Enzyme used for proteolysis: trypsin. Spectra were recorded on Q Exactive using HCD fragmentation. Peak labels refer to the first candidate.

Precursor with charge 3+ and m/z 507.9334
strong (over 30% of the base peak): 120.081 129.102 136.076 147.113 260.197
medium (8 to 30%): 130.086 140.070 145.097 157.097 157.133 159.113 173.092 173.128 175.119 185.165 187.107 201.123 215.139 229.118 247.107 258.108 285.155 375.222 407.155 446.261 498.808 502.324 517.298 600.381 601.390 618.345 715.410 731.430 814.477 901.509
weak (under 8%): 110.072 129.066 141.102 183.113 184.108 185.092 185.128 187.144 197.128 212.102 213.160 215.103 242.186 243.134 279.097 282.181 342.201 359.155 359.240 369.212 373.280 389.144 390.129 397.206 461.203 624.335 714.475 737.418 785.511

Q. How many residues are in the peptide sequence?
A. 14 residues.

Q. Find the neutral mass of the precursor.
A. It comes to 1520.778 Da, via (m/z − 1.00728) × 3.

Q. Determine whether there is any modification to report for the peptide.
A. No modification to report.

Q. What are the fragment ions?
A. 147.113 = y1, 260.197 = y2, 375.222 = y3, 446.261 = y4, 517.298 = y5, 618.345 = y6, 731.430 = y7, 157.097 = b2, 285.155 = b3, 130.086 = y1-NH3, 242.186 = y2-H2O, 129.102 = a2, 258.108 = int AAD, 342.201 = int VEL, 359.155 = int TAAD, 407.155 = int QYD, 136.076 = imm(Y)

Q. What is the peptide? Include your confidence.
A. GVQYDVELTAADLK
P(correct): 0.99
Probable second peptide in the scan: QTALVELLK/2 at m/z 507.81, with 373.280 = y3, 502.324 = y4, 601.390 = y5, 714.475 = y6, 785.511 = y7